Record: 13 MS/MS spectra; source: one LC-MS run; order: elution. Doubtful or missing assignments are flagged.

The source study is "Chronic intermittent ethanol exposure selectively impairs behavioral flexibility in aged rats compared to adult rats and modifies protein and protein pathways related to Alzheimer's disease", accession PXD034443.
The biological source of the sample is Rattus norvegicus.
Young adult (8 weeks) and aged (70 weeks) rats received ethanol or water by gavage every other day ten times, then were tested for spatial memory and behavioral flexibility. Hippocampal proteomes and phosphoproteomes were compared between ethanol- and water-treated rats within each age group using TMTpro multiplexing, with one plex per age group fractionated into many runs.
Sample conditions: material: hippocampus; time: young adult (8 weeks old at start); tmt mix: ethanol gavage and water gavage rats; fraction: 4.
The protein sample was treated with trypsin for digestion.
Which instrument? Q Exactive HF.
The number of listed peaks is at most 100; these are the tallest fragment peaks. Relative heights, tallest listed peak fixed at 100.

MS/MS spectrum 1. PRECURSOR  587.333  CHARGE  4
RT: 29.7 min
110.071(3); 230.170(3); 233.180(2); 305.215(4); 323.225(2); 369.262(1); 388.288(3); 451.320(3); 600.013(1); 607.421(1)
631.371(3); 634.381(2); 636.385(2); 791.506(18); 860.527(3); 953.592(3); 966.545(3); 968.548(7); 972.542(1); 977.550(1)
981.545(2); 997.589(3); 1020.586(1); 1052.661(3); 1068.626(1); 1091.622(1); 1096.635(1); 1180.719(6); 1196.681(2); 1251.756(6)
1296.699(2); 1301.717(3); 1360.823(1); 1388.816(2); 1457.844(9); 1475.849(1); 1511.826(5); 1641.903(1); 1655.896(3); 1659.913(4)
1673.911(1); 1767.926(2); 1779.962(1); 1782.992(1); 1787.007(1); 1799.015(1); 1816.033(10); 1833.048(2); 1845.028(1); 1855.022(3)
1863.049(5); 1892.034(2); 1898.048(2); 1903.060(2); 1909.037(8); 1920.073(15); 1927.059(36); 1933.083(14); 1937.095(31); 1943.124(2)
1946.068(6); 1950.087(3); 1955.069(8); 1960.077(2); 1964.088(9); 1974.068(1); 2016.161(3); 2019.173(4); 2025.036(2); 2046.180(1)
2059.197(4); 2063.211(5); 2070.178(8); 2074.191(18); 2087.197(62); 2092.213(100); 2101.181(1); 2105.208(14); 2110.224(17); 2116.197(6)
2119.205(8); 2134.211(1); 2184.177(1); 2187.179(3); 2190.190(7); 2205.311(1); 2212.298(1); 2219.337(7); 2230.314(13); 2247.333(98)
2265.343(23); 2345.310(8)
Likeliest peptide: no confident match

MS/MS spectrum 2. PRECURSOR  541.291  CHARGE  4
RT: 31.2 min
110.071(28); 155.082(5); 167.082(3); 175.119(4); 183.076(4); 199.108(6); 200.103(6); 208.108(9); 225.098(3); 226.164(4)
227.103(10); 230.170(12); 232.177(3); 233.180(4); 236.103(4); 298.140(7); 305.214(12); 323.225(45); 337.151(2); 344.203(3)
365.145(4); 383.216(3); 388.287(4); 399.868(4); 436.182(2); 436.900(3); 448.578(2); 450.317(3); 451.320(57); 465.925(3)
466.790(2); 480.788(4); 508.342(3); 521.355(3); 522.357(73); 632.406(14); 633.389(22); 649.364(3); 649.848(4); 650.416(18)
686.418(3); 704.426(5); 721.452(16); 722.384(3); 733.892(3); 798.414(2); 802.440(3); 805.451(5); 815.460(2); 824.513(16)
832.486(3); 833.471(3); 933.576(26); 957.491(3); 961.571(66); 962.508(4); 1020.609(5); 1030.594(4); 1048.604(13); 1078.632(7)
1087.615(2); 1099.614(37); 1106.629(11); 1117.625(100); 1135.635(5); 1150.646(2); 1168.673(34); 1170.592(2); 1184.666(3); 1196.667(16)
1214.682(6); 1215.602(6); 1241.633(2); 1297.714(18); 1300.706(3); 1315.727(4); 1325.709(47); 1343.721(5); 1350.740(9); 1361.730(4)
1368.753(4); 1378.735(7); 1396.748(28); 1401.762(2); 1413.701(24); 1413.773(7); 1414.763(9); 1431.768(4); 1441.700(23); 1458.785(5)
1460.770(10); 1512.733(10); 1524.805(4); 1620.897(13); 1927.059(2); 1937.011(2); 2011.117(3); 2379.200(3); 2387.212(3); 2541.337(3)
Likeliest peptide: no confident match

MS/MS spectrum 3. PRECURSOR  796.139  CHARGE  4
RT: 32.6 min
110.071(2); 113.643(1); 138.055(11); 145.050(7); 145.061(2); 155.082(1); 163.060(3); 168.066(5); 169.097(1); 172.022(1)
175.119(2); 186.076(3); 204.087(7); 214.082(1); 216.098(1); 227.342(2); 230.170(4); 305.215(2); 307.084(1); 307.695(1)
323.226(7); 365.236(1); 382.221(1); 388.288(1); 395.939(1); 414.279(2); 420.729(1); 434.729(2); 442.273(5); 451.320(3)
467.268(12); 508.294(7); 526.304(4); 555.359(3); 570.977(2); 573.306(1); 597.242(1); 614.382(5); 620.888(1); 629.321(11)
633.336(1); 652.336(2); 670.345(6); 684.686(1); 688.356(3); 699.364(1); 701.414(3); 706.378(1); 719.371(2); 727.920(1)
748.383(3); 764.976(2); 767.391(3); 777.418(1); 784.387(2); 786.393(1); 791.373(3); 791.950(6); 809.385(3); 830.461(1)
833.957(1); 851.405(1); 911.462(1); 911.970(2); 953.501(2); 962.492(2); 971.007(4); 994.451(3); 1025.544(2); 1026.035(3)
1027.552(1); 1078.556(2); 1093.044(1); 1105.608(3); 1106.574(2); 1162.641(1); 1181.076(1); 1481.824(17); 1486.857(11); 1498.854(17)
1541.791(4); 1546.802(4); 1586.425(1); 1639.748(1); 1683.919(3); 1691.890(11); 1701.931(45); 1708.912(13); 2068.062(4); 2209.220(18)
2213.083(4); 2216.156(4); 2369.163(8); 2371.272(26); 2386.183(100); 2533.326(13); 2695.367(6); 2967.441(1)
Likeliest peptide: unidentified

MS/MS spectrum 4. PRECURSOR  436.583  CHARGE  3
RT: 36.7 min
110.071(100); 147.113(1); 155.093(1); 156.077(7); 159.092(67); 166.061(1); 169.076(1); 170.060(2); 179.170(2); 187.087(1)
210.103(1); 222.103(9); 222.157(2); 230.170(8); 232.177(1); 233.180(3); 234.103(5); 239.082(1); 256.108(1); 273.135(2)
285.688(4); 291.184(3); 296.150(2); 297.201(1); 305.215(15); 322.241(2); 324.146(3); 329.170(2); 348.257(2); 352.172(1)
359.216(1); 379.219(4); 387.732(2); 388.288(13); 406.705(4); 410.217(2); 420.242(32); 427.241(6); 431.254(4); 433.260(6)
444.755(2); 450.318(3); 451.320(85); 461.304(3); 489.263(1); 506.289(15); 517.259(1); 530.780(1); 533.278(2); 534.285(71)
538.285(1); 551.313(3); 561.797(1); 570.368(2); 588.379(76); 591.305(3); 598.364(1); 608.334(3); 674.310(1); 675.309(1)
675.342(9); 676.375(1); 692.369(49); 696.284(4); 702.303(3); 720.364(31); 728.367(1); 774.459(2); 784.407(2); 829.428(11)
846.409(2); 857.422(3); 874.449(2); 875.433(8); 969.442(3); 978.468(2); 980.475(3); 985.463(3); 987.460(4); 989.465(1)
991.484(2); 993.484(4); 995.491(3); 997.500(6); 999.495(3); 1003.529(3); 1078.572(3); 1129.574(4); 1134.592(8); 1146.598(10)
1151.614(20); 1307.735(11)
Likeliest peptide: no confident match

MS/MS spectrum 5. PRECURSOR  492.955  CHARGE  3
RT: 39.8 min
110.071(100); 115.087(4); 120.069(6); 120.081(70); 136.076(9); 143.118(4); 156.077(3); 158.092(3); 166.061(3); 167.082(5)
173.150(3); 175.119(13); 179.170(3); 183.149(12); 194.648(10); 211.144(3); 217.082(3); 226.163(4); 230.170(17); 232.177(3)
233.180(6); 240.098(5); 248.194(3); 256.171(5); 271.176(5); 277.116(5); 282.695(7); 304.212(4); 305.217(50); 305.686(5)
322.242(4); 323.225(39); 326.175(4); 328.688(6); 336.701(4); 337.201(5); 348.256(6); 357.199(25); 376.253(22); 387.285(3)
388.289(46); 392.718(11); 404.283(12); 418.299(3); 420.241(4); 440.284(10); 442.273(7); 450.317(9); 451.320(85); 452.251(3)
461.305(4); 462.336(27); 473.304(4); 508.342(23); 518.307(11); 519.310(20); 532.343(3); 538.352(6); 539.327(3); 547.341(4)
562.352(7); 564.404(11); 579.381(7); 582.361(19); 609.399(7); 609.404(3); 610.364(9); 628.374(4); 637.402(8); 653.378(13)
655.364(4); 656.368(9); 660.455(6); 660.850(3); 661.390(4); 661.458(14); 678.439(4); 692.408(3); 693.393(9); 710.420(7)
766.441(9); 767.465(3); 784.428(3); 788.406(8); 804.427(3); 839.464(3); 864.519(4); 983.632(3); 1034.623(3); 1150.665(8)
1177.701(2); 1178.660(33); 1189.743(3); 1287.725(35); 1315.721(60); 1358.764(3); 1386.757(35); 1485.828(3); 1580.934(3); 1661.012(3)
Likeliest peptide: [TMTpro]-VDHC[Carbamidomethyl]PIK[TMTpro] - 0.25; or anything else - 0.75
Labelled peaks: 451.320 = y1; 226.163 = y1²⁺; 564.404 = y2; 661.458 = y3; 404.283 = b1; 519.310 = b2; 656.368 = b3; 328.688 = b3²⁺; 628.374 = a3; 110.071 = imm H; 305.217 = intact tag

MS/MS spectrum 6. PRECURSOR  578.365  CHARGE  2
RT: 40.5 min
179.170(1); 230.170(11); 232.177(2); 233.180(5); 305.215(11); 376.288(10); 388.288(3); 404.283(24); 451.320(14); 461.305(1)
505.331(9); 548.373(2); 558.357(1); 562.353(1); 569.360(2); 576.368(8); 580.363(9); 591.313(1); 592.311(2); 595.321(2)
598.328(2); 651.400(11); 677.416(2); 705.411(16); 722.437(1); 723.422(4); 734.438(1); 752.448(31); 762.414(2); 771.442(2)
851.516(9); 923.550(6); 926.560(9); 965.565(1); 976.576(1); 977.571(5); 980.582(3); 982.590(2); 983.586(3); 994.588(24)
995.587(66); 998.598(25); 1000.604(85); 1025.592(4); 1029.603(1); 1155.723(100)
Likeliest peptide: no confident match

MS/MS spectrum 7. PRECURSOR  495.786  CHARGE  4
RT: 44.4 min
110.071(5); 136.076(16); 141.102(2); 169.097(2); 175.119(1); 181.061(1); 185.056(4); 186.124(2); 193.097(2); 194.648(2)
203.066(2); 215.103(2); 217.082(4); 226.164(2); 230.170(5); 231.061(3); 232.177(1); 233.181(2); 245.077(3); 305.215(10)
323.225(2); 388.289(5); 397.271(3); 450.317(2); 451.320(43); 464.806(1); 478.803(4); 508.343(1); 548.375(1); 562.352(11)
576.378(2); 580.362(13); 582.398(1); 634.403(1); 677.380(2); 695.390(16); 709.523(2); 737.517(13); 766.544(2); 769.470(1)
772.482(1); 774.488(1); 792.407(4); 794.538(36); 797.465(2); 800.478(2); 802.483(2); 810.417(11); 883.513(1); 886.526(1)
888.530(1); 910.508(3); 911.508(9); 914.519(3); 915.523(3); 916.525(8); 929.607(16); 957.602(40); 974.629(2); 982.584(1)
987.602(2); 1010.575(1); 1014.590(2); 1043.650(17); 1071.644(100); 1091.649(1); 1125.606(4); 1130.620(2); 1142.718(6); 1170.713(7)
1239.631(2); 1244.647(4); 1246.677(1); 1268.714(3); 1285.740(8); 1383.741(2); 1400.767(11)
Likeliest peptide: no reliable match

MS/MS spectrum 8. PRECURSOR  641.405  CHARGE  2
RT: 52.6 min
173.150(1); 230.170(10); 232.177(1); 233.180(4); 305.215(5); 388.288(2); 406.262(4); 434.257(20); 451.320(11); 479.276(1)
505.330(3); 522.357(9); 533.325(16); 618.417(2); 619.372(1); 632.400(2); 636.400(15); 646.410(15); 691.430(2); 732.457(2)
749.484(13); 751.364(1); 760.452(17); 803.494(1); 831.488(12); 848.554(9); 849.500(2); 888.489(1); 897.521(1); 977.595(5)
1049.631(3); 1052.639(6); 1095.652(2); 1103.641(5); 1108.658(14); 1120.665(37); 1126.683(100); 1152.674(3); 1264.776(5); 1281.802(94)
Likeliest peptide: unidentified

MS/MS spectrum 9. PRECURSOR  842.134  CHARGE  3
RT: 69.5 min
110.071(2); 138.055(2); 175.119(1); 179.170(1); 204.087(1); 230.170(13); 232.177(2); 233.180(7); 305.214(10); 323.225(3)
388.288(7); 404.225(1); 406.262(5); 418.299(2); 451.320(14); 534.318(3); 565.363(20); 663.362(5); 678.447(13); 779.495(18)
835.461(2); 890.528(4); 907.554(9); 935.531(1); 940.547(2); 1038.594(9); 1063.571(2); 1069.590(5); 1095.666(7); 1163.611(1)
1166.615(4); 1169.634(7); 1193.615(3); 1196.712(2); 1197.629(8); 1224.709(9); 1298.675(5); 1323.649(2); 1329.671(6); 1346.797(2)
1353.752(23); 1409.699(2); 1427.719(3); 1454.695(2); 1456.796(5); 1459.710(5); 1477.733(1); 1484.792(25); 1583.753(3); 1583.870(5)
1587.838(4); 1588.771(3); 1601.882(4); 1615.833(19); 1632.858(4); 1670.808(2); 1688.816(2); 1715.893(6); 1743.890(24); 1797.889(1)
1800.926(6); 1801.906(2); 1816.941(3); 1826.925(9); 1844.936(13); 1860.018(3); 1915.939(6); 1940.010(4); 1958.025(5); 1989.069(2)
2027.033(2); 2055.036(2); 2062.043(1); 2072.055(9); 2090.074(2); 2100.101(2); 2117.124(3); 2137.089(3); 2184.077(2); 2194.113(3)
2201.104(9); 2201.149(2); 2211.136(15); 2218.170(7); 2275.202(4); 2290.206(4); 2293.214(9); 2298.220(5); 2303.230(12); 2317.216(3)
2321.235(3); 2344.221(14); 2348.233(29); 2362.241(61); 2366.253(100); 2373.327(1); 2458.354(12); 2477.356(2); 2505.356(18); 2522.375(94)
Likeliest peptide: no reliable match

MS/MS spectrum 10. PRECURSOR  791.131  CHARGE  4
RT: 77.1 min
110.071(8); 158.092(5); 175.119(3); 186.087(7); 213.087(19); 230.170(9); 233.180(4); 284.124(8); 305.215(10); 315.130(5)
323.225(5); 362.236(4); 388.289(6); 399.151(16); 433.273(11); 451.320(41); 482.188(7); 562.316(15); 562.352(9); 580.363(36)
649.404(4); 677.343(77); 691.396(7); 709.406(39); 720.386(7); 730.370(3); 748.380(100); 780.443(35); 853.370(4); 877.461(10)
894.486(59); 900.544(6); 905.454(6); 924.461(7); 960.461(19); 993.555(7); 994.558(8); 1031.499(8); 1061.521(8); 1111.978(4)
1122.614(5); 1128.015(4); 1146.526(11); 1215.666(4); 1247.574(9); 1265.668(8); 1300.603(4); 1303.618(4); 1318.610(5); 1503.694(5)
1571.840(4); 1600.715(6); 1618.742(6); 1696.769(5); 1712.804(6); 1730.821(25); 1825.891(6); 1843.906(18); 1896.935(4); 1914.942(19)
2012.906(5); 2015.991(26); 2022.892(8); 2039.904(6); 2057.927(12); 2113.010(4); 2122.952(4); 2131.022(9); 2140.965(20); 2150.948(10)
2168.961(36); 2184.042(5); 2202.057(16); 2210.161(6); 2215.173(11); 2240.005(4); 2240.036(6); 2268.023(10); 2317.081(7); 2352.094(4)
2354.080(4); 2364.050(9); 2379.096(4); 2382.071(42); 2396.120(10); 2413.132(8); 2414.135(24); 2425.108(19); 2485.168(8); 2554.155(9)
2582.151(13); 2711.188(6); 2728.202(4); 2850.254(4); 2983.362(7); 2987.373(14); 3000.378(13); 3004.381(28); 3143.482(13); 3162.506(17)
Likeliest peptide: none found

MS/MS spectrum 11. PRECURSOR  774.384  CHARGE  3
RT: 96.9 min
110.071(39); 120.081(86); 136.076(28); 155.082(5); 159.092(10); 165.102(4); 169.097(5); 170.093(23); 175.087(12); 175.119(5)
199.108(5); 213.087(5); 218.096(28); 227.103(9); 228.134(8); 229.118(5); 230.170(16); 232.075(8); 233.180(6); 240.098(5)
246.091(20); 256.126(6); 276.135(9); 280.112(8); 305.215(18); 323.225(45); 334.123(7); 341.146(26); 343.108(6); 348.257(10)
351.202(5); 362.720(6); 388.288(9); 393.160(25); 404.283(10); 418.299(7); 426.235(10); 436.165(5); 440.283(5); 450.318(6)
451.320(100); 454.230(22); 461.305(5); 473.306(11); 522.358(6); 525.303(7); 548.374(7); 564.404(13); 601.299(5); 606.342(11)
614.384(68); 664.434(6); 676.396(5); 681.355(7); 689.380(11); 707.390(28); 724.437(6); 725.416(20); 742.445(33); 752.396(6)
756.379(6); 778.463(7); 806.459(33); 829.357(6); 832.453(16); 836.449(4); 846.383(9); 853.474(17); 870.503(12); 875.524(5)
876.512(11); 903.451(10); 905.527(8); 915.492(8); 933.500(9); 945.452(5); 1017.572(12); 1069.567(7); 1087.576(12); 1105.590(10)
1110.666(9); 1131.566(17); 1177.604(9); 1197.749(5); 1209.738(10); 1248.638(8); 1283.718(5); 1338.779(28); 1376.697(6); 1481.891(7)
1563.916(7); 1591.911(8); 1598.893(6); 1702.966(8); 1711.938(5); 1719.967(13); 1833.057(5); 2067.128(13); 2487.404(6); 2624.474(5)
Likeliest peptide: not identified

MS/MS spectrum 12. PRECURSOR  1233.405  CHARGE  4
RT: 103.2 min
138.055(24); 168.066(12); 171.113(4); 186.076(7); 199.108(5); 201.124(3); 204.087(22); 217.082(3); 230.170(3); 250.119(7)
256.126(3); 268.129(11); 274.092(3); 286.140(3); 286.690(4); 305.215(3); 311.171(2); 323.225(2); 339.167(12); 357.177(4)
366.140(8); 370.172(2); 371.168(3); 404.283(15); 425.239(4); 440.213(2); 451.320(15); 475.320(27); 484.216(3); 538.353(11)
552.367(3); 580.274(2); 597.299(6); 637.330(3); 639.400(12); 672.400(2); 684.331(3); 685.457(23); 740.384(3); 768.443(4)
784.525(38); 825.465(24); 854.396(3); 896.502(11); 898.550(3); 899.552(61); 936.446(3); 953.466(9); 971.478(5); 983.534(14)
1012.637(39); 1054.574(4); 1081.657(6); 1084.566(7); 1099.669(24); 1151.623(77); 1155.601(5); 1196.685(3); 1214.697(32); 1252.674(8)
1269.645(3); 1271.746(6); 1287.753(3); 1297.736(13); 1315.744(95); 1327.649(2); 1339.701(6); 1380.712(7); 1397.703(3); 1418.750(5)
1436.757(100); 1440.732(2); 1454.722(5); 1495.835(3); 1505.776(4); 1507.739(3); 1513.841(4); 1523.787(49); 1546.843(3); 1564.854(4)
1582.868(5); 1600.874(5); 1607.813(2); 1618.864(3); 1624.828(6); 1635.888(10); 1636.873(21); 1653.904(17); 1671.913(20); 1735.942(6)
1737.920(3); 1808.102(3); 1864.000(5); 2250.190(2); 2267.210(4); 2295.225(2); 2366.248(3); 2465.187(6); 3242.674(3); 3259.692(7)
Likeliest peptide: unknown

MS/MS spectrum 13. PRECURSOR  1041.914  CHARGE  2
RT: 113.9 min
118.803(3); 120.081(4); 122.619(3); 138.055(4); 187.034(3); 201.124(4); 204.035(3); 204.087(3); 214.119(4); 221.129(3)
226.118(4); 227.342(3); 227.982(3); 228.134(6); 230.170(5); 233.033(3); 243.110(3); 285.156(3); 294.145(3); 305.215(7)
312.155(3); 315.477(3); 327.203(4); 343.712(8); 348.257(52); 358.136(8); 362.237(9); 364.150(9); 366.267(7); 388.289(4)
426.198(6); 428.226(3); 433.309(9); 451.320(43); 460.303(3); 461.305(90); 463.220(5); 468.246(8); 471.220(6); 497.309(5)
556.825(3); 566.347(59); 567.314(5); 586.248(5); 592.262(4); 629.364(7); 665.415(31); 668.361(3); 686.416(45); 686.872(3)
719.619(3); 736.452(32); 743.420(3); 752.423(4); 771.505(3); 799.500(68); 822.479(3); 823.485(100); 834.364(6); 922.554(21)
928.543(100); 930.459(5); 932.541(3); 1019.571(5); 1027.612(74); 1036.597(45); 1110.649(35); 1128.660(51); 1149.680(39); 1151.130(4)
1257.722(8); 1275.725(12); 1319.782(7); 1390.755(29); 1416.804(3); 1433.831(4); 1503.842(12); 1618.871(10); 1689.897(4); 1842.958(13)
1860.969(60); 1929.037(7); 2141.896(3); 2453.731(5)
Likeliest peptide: no reliable match